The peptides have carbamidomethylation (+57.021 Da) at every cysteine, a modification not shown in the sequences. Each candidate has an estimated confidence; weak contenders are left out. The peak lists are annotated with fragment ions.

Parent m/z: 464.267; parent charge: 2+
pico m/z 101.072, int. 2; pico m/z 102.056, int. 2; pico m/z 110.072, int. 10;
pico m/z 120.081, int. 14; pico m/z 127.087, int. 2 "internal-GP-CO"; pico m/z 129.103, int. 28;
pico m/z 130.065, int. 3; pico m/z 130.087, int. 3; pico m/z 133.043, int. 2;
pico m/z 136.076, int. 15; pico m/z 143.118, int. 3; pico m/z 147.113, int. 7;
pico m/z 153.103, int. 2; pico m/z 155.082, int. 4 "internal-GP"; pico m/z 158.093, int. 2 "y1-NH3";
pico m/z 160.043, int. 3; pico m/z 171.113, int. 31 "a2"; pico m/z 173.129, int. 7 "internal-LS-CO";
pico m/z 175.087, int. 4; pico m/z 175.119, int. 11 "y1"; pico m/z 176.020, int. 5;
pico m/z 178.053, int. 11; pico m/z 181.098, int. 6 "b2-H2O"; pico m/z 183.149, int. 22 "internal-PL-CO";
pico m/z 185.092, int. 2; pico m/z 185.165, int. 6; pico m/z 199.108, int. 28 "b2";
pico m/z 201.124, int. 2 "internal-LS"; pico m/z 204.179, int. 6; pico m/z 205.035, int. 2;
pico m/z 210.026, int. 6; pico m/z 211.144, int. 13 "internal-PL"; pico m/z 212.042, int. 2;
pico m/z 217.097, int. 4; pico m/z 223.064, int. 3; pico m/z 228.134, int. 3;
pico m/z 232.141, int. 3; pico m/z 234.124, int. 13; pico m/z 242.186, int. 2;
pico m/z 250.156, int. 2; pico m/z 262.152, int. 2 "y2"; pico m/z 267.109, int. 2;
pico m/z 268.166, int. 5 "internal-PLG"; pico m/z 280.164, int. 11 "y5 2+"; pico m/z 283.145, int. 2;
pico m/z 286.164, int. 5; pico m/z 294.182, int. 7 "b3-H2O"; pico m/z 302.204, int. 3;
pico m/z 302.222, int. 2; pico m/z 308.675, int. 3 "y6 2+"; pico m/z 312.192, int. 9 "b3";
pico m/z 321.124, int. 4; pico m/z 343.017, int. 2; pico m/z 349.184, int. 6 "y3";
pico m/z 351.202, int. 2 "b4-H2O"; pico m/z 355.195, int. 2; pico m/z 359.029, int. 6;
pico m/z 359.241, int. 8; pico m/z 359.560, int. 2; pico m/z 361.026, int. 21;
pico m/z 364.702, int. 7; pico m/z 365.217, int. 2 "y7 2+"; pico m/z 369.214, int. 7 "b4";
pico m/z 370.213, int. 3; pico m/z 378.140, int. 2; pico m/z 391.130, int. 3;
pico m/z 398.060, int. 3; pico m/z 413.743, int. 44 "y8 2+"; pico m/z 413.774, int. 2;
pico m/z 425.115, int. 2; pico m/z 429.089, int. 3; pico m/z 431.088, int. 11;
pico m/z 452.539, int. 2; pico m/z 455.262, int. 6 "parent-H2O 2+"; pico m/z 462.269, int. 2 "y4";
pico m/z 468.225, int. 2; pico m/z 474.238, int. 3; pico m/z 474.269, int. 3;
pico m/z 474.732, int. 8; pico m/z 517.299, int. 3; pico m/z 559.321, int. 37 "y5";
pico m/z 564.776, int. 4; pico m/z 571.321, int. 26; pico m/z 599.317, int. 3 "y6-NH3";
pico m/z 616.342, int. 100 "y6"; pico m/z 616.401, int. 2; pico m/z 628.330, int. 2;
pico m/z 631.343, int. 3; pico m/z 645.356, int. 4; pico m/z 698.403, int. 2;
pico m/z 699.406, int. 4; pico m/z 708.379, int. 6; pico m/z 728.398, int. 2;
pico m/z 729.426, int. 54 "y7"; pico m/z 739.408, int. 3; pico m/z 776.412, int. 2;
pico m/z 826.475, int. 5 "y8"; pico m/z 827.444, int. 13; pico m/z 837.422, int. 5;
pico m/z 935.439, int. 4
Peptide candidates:
#1 TPLGPLSSR	very high, 99%
Modified residues: none
Elemental formula: C40H70N12O13
Calculated monoisotopic mass: 926.5185 Da
Taxon: Homo sapiens
Observed mass: 926.519 Da
Order taken from the database: none
Likely co-fragmented peptide: NFYQEHPDLAR, charge 3, m/z 463.89; its peaks: y3 359.241, y4 474.269, y5 571.321, y6 708.379, y7 837.422

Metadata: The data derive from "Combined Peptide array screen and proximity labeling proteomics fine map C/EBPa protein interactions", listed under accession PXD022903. Sample from Homo sapiens. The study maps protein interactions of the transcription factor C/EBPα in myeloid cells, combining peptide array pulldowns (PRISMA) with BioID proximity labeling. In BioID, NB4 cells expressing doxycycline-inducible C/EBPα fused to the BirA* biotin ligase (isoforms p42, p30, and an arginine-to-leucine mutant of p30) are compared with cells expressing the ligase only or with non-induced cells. Recorded for this sample: strain: NB4; material: cells; extract: neutravidin pulldown of biotinylated proteins; method: BioID, label-free DDA, Q Exactive HF-X. Protease: trypsin. Method used for fragmentation: HCD.